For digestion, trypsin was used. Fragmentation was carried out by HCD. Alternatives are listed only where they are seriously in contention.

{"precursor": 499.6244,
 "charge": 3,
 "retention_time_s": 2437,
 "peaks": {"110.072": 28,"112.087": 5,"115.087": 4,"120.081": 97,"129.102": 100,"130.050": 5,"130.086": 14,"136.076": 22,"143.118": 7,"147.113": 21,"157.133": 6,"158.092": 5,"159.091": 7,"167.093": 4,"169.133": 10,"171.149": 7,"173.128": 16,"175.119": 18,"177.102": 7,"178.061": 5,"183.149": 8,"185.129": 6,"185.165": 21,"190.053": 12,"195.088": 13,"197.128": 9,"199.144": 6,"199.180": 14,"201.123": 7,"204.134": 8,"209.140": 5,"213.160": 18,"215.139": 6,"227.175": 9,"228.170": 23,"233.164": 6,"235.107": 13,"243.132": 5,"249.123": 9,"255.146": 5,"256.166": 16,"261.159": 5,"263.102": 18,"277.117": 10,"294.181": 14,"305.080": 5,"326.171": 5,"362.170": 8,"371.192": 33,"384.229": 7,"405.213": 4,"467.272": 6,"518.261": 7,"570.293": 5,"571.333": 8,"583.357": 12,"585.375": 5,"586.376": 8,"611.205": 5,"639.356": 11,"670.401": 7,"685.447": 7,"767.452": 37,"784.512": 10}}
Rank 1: [Carbamidomethyl]-VVDFVIPVNRPGK (about even, 60%); or VVD[Carbamidomethyl]FVIPVNRPGK (less likely, 10%)
Assigned peaks for the leading candidate: y1 (147.113), y2 (204.134), y5 (571.333), y6 (670.401), y7 (767.452), y7^2 (384.229), b2 (256.166), b3 (371.192), b4 (518.261), y1-NH3 (130.086), a1 (129.102), a2 (228.170), internal PV-CO (169.133), internal VI-CO (185.165), internal PV (197.128), internal VI (213.160), internal DF-CO (235.107), internal DF (263.102), internal VDF (362.170), internal PVNR (467.272), Imm-R-NH3 (112.087), Imm-F (120.081)